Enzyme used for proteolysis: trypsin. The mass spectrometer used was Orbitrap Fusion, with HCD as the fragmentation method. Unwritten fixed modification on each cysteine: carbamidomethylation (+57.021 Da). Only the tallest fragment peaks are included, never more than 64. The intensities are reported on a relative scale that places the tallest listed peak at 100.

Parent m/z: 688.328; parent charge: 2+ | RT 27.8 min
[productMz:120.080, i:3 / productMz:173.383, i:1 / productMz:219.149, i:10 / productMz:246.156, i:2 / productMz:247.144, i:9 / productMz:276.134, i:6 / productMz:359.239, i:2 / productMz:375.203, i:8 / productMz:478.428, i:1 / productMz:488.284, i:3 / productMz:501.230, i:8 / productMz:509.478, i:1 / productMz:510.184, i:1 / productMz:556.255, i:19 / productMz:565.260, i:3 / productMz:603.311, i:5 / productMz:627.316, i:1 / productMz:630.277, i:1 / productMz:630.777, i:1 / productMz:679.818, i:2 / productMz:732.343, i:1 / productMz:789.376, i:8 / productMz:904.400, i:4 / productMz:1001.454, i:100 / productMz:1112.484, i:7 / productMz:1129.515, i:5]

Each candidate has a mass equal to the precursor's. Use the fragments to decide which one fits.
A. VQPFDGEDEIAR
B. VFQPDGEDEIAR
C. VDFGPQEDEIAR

B, VFQPDGEDEIAR.

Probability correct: 0.99
Fragment assignments: 120.080 (immonium F); 219.149 (a2); 246.156 (y2); 247.144 (b2); 276.134 (internal FQ); 359.239 (y3); 375.203 (b3); 488.284 (y4); 501.230 (y9^2); 556.255 (y10-H2O^2); 565.260 (y10^2); 603.311 (y5); 630.277 (y11-NH3^2); 630.777 (y11-NH3^2 iso1); 679.818 (prec-NH3^2); 789.376 (y7); 904.400 (y8); 1001.454 (y9); 1112.484 (b10-H2O); 1129.515 (y10)